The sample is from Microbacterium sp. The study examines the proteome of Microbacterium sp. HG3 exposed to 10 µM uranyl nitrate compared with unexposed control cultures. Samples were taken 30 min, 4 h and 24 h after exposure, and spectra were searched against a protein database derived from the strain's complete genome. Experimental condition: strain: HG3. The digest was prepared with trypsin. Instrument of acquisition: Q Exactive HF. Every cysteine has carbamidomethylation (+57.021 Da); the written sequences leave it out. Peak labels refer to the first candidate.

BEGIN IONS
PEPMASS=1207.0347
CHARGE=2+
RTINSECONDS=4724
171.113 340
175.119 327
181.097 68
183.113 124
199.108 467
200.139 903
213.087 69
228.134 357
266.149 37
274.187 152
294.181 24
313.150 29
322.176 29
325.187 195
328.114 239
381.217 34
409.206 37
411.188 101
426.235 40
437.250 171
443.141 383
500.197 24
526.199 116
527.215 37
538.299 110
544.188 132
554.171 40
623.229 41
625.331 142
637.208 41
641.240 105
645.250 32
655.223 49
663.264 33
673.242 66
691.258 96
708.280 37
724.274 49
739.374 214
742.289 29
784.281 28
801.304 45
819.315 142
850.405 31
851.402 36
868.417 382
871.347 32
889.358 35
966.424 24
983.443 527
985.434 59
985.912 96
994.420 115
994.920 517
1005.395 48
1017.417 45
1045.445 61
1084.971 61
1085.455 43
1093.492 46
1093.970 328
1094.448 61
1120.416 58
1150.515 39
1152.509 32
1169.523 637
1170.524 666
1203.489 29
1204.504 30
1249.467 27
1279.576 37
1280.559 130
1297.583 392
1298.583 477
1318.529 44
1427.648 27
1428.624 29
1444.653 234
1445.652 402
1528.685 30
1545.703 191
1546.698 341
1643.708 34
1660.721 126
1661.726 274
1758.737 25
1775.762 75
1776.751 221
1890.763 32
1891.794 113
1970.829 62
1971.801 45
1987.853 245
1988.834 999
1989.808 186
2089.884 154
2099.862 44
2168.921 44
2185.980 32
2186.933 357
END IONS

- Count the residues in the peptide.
  Number of residues: 20.

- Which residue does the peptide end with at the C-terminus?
  Arginine, R.

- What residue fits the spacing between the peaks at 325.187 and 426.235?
  The two peaks differ by 101.048; this matches threonine (T), residue mass 101.048.

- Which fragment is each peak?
  m/z 175.12: y(1) +R
m/z 274.19: y(2) +V
m/z 437.25: y(3) +Y
m/z 538.30: y(4) +T
m/z 625.33: y(5) +S
m/z 739.37: y(6) +N
m/z 868.42: y(7) +E
m/z 983.44: y(8) +D
m/z 1169.52: y(9) +W
m/z 1297.58: y(10) +Q
m/z 1444.65: y(11) +F
m/z 1545.70: y(12) +T
m/z 1660.72: y(13) +D
m/z 1775.76: y(14) +D
m/z 1890.76: y(15) +D
m/z 994.42: y(16)^2 +P
m/z 228.13: b(2) +NL
m/z 325.19: b(3) +P
m/z 426.24: b(4) +T
m/z 850.41: y(7)-H2O
m/z 966.42: y(8)-NH3
m/z 1279.58: y(10)-H2O
m/z 1280.56: y(10)-NH3
m/z 1643.71: y(13)-NH3
m/z 1758.74: y(14)-NH3
m/z 985.91: y(16)-NH3^2
m/z 2168.92: y(18)-NH3
m/z 409.21: b(4)-NH3
m/z 200.14: a(2)
m/z 171.11: int. PT-CO
m/z 181.10: int. PT-H2O
m/z 199.11: int. PT
m/z 213.09: int. PD
m/z 328.11: int. PDD
m/z 411.19: int. PTPD
m/z 443.14: int. PDDD
m/z 544.19: int. PDDDT
m/z 641.24: int. PTPDDD
m/z 691.26: int. PDDDTF
m/z 1170.52: y(9) iso1
m/z 1298.58: y(10) iso1
m/z 1445.65: y(11) iso1
m/z 1546.70: y(12) iso1

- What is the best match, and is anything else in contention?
  1. NLPTPDDDTFQWDENSTYVR [99%]

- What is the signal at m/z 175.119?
  At m/z 175.119 the ion is y(1), which denotes the last residue (R), charge 1+.

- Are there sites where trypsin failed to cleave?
  None were missed.

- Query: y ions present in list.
  y1, y2, y3, y4, y5, y6, y7, y8, y9, y10, y11, y12, y13, y14, y15 and y16.

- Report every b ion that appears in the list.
  b2, b3 and b4.